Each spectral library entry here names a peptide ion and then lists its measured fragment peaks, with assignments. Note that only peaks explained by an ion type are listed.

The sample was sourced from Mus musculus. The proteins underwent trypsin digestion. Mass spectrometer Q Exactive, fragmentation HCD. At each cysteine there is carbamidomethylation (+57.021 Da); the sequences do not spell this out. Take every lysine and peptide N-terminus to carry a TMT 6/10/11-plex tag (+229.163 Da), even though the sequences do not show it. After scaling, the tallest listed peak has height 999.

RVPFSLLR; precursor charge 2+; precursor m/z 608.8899
112.087   79 <imm(R-17)>;
120.081   246 <imm(F)>;
158.092   102 <y1-17>;
175.119   811 <y1>;
230.170   432 <cleaved tag>;
271.176   88 <y2-17>;
386.271   219 <b1>;
408.749   120 <b5^2+>;
465.291   113 <b6^2+>;
468.312   138 <b2-17>;
521.835   74 <b7^2+>;
599.883   56 <p-18^2+>;
600.375   999 <p-17^2+>;
732.438   217 <y6>;
799.464   119 <b5-17>;
816.491   64 <b5>;
831.507   200 <y7>;
901.579   109 <a6>;
912.549   74 <b6-17>;
929.576   114 <b6>;
1014.664   175 <a7>;
1042.651   79 <b7>
Estimated confidence: secure

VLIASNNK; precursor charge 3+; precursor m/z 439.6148
202.082   82 <internal SN>;
230.170   999 <cleaved tag>;
301.243   128 <a1>;
329.238   507 <b1>;
376.275   629 <y1>;
414.327   63 <a2>;
442.322   995 <b2>;
490.320   194 <y2>;
527.411   77 <a3>;
555.406   517 <b3>;
587.334   72 <y3-17>;
604.359   65 <y3>;
626.442   164 <b4>;
674.367   70 <y4-17>;
713.476   57 <b5>
Estimated confidence: secure

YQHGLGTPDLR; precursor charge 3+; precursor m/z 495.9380
110.071   999 <imm(H)>;
158.092   65 <y1-17>;
175.119   262 <y1>;
213.087   111 <internal PD>;
230.170   212 <cleaved tag>;
271.176   79 <y2-17>;
288.202   831 <y2>;
329.678   324 <b3^2+>;
358.189   410 <b4^2+>;
365.238   52 <a1>;
393.233   208 <b1>;
443.242   55 <b6^2+>;
483.256   64 <y9^2+>;
484.760   43 <b7-18^2+>;
493.296   98 <a2>;
500.282   70 <y4>;
521.291   601 <b2>;
658.350   185 <b3>;
715.371   54 <b4>;
771.433   49 <y7>;
828.456   113 <b5>
Estimated confidence: secure

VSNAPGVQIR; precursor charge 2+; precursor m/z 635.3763
101.071   142 <imm(Q)>;
155.081   81 <internal PG>;
158.092   173 <y1-17>;
175.119   528 <y1>;
230.170   999 <cleaved tag>;
271.176   101 <y2-17>;
301.243   265 <a1>;
329.238   257 <b1>;
382.208   213 <internal PGVQ>;
416.270   117 <b2>;
530.313   205 <b3>;
573.355   142 <a4>;
601.350   381 <b4>;
652.377   114 <y6-17>;
669.403   209 <y6>;
740.440   104 <y7>;
755.424   230 <b6>;
826.497   126 <a7>;
854.488   271 <b7>;
941.515   400 <y9>;
982.549   124 <b8>
Estimated confidence: secure